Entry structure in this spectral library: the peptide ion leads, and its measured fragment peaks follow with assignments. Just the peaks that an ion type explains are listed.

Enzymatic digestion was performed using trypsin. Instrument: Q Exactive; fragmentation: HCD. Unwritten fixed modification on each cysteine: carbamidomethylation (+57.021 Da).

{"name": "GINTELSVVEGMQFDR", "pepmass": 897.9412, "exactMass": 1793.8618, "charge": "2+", "mzs": [175.12,981.44,1167.54,753.33,216.10,882.38,1280.63,143.12,1080.51,171.11,198.09,285.16,497.24,327.13,201.12,345.14,228.13,215.14,437.21,231.10,386.20,565.27,368.19,1410.67,1409.67,326.17,229.12,610.32,286.14,344.18,188.10,213.09,187.07,200.14,273.12,515.25,458.22,243.13,1510.73,183.11], "intensities": [1.00,0.96,0.95,0.77,0.67,0.59,0.58,0.57,0.49,0.39,0.36,0.32,0.27,0.25,0.23,0.23,0.20,0.19,0.19,0.19,0.17,0.16,0.15,0.15,0.14,0.13,0.12,0.12,0.12,0.12,0.11,0.11,0.11,0.11,0.10,0.10,0.09,0.09,0.09,0.09], "label": ["y1","y8","y10","y6","internal NT","y7","y11","a2","y9","b2","internal NT-H2O","b3","b5-H2O","internal NTE-H2O","internal LS","internal NTE","internal IN","internal EL-CO","y3","internal TE","b4","y4","b4-H2O","y12 isotope","y12","internal TEL-H2O","internal VE","b6-H2O","internal VEG","internal TEL","internal NT-CO","internal TE-H2O","internal EG","internal IN-CO","y2-NH3","b5","internal INTE","internal EL","y13","internal LS-H2O"]}
ID confidence: near certain